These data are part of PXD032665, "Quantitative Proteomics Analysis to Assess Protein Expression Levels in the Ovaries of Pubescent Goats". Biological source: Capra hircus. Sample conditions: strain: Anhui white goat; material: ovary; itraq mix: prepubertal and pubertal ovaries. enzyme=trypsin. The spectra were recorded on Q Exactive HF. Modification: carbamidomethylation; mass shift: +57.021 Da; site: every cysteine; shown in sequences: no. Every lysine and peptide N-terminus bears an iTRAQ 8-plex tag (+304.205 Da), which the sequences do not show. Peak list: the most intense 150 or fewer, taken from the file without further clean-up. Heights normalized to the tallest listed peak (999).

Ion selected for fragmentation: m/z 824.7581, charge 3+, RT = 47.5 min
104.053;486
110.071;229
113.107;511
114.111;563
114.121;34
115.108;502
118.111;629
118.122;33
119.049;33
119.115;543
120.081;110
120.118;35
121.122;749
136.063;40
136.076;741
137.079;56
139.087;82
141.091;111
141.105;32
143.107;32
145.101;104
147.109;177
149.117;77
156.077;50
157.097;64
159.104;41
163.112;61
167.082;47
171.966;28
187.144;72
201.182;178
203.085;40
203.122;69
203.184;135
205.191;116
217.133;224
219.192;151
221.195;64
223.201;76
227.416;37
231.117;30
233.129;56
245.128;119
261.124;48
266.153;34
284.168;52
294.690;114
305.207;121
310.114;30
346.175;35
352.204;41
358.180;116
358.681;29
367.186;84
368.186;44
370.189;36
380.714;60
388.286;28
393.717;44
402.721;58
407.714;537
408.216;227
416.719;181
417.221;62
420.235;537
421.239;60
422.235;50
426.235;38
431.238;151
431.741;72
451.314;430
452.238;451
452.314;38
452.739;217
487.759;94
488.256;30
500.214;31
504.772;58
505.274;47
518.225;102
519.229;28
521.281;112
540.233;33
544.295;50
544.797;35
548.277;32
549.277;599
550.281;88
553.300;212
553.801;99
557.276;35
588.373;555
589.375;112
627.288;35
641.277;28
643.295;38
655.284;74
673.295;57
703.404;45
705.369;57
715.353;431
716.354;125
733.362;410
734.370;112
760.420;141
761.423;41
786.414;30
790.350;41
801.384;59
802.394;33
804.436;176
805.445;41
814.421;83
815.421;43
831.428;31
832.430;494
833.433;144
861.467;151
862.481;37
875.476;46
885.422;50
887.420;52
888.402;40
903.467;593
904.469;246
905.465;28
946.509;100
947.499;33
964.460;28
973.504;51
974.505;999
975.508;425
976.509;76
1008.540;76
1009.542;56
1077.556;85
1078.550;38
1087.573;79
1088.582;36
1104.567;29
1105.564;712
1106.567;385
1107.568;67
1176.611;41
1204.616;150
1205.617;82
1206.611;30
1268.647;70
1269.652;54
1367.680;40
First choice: DEPSVAAMVYPFTGDHK
Posterior probability: 0.99
PTMs: only the fixed ones | Elemental formula: C97[13C]14H170N26[15N]2O33S | Theoretical neutral mass: 2471.2616 Da | Precursor mass error: -3.7 ppm | Backbone bonds with an ion: 14 of 16 | Protein match: ATP-citrate synthase (ACLY, A0A8C2R286) | Location: 522-538 | Residues whose order the peaks leave open: P3-S4, M8-V9
Marked peaks:
y1 +K: 451.314
y2 +H: 588.373
y2^2: 294.690
y3 +D: 703.404
y3^2: 352.204
y4 +G: 760.420
y4^2: 380.714
y5 +T: 861.467
y5^2: 431.238
y6 +F: 1008.540
y6^2: 504.772
y7^2 +P: 553.300
y8 +Y: 1268.647
b1 +D: 420.235
b2 +E: 549.277
b4 +PS: 733.362
b5 +V: 832.430
b6 +A: 903.467
b7 +A: 974.505
b9 +MV: 1204.616
b10 +Y: 1367.680
y5-H2O^2: 422.235
y7-H2O: 1087.573
y7-H2O^2: 544.295
b4-H2O: 715.353
b5-H2O: 814.421
a2: 521.281
a4: 705.369
a5: 804.436
a6: 875.476
a7: 946.509
a9: 1176.611
int AM: 203.085
int MV-CO: 203.122
int PF-CO: 217.133
int MV: 231.117
int YP-CO: 233.129
int PF: 245.128
int YP: 261.124
int GDH: 310.114
int PFT: 346.175
int PSVAA: 426.235
int PFTGD: 518.225
int PFTGDH: 655.284
immonium M: 104.053
immonium H: 110.071
immonium Y: 136.076
tag reporter: 113.107
tag reporter: 114.111
tag reporter: 114.121
tag reporter: 115.108
tag reporter: 118.111
tag reporter: 118.122
tag reporter: 119.115
tag reporter: 120.118
tag reporter: 121.122
immonium Y iso1: 137.079
b1 iso1: 421.239
y5^2 iso1: 431.741
y1 iso1: 452.314
y6^2 iso1: 505.274
int PFTGD iso1: 519.229
y7-H2O^2 iso1: 544.797
b2 iso1: 550.281
y7^2 iso1: 553.801
y2 iso1: 589.375
b4-H2O iso1: 716.354
b4 iso1: 734.370
y4 iso1: 761.423
a5 iso1: 805.445
b5-H2O iso1: 815.421
b5 iso1: 833.433
b6 iso1: 904.469
b6 iso2: 905.465
b7 iso1: 975.508
b7 iso2: 976.509
y6 iso1: 1009.542
y7-H2O iso1: 1088.582
b9 iso1: 1205.617
b9 iso2: 1206.611
y8 iso1: 1269.652